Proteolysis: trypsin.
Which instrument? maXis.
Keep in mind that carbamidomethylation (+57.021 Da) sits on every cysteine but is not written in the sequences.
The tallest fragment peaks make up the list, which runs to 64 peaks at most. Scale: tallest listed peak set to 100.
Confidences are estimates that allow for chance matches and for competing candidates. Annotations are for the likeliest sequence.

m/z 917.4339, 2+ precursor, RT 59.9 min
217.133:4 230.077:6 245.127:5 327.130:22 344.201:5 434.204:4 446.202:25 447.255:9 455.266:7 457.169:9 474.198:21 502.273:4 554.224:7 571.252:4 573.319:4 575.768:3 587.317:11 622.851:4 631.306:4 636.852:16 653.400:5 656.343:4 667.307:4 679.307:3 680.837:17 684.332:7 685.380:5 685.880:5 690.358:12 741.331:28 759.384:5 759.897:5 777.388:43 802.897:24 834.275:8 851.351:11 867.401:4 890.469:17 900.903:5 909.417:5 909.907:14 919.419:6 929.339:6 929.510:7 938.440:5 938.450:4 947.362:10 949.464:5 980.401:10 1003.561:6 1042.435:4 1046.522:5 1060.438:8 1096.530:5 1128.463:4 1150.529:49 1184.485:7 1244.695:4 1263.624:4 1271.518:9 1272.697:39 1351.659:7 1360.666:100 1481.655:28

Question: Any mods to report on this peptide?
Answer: No modifications to list.

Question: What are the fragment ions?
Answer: 230.077 b2, 327.130 b3, 446.202 a4, 455.266 int PFPL, 457.169 b4-NH3, 474.198 b4, 502.273 y4, 554.224 b5-NH3, 571.252 b5, 575.768 y10++, 656.343 a6, 667.307 b6-NH3, 680.837 y12++, 684.332 b6, 802.897 y14++, 938.450 y8, 1150.529 y10, 1263.624 y11, 1360.666 y12

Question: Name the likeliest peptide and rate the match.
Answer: DNPFPLPDAYMAAQQR
Posterior probability: 99%
Lower-ranked matches: -

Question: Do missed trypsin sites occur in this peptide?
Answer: Zero.

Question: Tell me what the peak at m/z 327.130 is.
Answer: The peak at m/z 327.130 belongs to b3, i.e. the first 3 residues (DNP), charge 1+.

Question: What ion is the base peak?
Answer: m/z 1360.666 is identified as y12, representing the last 12 residues (PLPDAYMAAQQR), charge 1+.

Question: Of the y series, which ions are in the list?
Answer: y4, y8, y10, y11, y12 and y14.